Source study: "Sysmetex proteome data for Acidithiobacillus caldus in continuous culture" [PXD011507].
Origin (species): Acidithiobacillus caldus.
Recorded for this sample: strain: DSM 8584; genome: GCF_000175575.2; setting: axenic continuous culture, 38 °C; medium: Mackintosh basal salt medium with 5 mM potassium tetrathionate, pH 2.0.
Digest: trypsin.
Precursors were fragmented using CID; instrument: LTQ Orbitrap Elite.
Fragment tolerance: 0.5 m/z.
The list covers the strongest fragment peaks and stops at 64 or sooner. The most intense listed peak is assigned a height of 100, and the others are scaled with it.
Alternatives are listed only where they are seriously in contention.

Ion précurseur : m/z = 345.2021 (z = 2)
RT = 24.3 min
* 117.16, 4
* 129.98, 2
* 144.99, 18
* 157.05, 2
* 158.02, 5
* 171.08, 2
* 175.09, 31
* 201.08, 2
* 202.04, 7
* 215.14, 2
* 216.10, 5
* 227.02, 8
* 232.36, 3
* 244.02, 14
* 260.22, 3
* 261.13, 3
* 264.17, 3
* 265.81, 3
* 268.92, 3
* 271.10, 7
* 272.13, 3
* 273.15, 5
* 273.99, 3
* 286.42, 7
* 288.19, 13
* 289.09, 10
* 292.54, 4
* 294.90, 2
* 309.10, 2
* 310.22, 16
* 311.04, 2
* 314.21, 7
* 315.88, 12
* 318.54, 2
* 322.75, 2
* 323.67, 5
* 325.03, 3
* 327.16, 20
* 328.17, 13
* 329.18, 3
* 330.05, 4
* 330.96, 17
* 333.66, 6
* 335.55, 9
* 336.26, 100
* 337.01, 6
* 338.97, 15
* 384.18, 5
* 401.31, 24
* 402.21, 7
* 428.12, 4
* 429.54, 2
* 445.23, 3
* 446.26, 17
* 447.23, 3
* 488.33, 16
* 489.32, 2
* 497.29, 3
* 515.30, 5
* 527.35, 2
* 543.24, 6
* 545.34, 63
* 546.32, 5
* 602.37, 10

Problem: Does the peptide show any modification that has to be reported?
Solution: None to report.

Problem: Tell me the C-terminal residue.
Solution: R (arginine).

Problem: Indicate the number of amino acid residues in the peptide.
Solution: It contains 7 residues.

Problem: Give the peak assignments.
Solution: 175.09 [y1], 288.19 [y2], 401.31 [y3], 488.33 [y4], 545.34 [y5], 602.37 [y6], 144.99 [b2], 202.04 [b3], 515.30 [b6], 157.05 [y1-18], 527.35 [y5-18], 497.29 [b6-18], 336.26 [precursor-18^2], 489.32 [y4 isotope], 546.32 [y5 isotope]

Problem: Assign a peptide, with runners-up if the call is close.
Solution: SGGSLIR [very high, 99%]

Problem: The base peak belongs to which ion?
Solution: The ion precursor-18^2 accounts for m/z 336.26: the whole peptide after loss of water.

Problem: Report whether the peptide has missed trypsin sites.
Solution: The peptide contains none.

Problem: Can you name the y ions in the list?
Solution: y1, y2, y3, y4, y5 and y6.